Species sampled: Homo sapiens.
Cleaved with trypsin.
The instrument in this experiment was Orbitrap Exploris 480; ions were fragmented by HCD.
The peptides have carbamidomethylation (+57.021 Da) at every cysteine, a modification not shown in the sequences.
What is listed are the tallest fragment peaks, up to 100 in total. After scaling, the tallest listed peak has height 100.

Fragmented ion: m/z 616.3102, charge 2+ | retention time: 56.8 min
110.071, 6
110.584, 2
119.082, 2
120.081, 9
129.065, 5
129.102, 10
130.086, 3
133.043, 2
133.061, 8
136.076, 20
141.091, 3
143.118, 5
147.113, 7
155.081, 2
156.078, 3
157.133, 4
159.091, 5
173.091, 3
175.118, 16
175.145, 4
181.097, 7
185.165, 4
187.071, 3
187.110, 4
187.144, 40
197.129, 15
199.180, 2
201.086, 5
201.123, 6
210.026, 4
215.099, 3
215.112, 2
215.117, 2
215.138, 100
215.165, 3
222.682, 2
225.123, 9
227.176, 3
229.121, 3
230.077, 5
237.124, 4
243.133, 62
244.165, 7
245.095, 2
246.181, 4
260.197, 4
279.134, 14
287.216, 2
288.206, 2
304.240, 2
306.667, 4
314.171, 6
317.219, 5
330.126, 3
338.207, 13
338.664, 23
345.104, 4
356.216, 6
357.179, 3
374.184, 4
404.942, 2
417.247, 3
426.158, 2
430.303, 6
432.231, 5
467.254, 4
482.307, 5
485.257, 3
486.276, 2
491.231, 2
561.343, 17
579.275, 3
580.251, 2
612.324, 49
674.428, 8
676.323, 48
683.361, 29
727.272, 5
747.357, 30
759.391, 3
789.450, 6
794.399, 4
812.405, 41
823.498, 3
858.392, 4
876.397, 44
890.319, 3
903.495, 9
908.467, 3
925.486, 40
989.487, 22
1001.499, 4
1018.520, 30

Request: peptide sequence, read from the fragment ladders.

The precursor is at m/z 616.3102, its charge is 2+, and its neutral mass is 1230.606 Da.

y ladder as read from the C-terminus, with water plus a proton (19.018) as the base:
y1 175.118: +156.100 = R
y3 432.231: +257.113 = a mass that would fit A + W, or E + Q
y4 579.275: +147.044 = M(+15.99)
y5 676.323: +97.048 = P
y6 747.357: +71.034 = A
y7 876.397: +129.040 = E
y8 989.487: +113.090 = L/I
Mass difference, last y ion to MH+: 242.13 = a mass that would fit E + L/I, or K + N

Here is the b series, read from the N-terminus and starting from a proton (1.007):
b2 243.133: +242.126 = a mass that would fit E + L/I, or K + N
b3 356.216: +113.083 = L/I
b4 485.257: +129.041 = E

Putting the steps together: {242.126}LEAPM(ox){257.113}R. This is not a full sequence. I and L are not distinguished.

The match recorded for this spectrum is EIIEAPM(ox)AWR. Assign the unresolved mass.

Gap 242.126 -> EI (242.127)
Gap 257.113 -> AW (257.116)
Whole peptide: calculated 1230.607 Da, measured 1230.606.

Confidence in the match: strong, 95%
Ions assigned: a2 (215.138); b2 (243.133); y5-CH4SO (612.324); y5 (676.323); y7 (876.397); y7-CH4SO (812.405); y8-CH4SO (925.486); y6 (747.357); y6-CH4SO (683.361); y5^2 (338.664); y8 (989.487); y1 (175.118); b3-H2O (338.207); b2-H2O (225.123); b3 (356.216); int(IEA) (314.171); imm(W) (159.091); y3 (432.231); int(EA) (201.086); y6^2 (374.184); y5-CH4SO^2 (306.667); y7-H2O (858.392); b4-H2O (467.254); int(EA-CO) (173.091); y4 (579.275); int(II) (227.176); b4 (485.257); int(II-CO) (199.180); int(PM(ox)) (245.095)